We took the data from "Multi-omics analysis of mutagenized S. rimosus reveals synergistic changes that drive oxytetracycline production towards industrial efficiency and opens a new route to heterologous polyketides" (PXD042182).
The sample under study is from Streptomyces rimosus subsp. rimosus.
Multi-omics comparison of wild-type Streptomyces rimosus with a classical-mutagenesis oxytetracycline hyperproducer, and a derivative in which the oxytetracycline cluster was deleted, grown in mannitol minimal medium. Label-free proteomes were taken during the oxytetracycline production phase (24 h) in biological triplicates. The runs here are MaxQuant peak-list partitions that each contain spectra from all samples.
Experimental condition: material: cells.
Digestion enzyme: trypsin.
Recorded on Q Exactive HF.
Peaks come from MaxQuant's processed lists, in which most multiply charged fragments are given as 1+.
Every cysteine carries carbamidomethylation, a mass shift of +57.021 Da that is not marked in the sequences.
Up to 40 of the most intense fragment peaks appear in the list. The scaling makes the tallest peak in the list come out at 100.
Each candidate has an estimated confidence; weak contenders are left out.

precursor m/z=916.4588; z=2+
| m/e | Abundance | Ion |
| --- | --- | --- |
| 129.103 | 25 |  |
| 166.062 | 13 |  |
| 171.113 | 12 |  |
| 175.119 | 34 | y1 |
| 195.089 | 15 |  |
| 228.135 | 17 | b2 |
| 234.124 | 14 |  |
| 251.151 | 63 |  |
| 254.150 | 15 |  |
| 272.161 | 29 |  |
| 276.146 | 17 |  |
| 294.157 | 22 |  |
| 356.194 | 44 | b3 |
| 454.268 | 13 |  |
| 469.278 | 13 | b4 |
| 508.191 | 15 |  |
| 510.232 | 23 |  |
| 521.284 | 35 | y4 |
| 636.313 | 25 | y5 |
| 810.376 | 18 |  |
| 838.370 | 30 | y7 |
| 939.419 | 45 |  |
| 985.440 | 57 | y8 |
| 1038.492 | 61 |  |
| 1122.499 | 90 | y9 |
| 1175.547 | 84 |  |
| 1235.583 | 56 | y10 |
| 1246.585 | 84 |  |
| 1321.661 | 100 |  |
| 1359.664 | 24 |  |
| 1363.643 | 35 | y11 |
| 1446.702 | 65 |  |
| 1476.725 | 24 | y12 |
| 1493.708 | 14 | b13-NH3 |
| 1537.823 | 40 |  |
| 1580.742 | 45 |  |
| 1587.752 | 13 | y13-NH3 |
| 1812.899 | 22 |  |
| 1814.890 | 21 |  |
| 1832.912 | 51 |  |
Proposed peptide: LNQLQLHFSDDQAFR, probability 0.99
Matched intensity: 34% | Bonds covered: 10 of 14 | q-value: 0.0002 | Protein: Beta-hexosaminidase (exo I1, A0ABY3YZZ6) | Organism: Streptomyces rimosus | Precursor neutral mass: 1830.903 Da | Residues the ladder does not order: L1-N2, S9-D10, Q12-F14